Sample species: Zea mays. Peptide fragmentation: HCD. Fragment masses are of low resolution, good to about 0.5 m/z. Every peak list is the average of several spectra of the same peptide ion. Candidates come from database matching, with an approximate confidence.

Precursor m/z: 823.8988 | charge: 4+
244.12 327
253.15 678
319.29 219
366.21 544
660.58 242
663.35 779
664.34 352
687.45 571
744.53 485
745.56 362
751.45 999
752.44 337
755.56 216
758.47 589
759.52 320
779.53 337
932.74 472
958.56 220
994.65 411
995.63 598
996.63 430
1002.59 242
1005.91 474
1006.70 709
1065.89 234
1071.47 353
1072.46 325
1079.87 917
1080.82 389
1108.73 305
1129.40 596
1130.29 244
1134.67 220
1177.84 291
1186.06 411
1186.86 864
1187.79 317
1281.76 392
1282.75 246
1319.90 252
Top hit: DRPFFPPTIN[Deamidated]SPELHDFFVNVAGEM[Oxidation]VGSR
Chance of being right: 60%
Other possibilities: DRPFFPPTINSPELHDFFVN[Deamidated]VAGEM[Oxidation]VGSR (confidence 30%)
Too few site-determining ions to place the modification firmly.
Ion assignments for the leading candidate: 244.12 (a_2), 319.29 (y_3), 663.35 (b_5), 664.34 (b_5+i), 751.45 (y_7), 752.44 (y_7+i), 779.53 (y_21(3+)), 958.56 (b_8), 1006.70 (b_17(2+)), 1079.87 (b_18(2+)), 1129.40 (b_19(2+)), 1134.67 (y_11), 1177.84 (b_20-H2O(2+)), 1186.86 (b_20(2+) or b_10), 1281.76 (y_12), 1282.75 (y_12+i)